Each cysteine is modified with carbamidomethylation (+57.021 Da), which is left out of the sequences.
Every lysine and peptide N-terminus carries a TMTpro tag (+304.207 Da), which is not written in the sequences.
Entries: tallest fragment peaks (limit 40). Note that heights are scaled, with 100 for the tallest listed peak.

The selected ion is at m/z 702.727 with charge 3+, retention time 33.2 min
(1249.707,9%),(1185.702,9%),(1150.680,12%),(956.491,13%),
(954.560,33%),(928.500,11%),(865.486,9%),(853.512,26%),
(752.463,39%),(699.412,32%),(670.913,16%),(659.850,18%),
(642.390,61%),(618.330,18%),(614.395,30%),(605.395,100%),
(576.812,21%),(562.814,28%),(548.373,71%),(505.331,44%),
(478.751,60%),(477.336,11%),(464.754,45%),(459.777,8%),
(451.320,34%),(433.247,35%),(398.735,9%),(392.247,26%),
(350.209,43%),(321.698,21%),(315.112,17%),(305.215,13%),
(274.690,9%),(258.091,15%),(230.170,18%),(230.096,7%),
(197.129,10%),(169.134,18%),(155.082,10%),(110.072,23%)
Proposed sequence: SLHGPCPVTTFGPK
Assignment confidence: near certain
Also possible: none in contention
Mods: only the fixed ones
Calculated mass: 2105.1589 Da
Intensity explained: 81%
Cleavages seen: 12 of 13
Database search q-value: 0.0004
Order taken from the database: P7-V8
Fragment assignments:
  605.40 y3
  548.37 y2
  642.39 b3
  478.75 b6 2+
  505.33 b2
  350.21 b4 2+
  752.46 y4
  451.32 y1
  954.56 y6
  699.41 b4
  614.40 a3
  392.25 b1
  853.51 y5
  110.07 Imm-H
  321.70 b3 2+
  576.81 b8 2+
  618.33 b9-H2O 2+
  169.13 int(PV-CO)
  315.11 int(GPC)
  258.09 int(PC)
  305.22 cleaved tag
  956.49 b6
  1150.68 y8
  477.34 a2
  928.50 a6
  155.08 int(GP)
  197.13 int(PV)
  274.69 y2 2+
  398.74 b5 2+
  230.10 int(PC-CO)

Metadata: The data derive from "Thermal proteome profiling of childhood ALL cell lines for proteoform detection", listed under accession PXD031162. Organism(s): Homo sapiens. Thermal proteome profiling of 20 childhood B cell precursor acute lymphoblastic leukemia cell lines was used to detect functional proteoform groups from peptide melting curves and to link proteoform thermal stability to drug sensitivity. Each TMTpro 16-plex set combines eight heating temperatures (41–63 °C) of two cell lines and was deeply fractionated by HiRIEF before LC-MS/MS. The sample: material: cells; health: childhood B cell precursor acute lymphoblastic leukemia; extract: soluble protein after heat treatment; fraction: 56. Cleavage enzyme: trypsin. The instrument in this experiment was Q Exactive HF; ions were fragmented by HCD.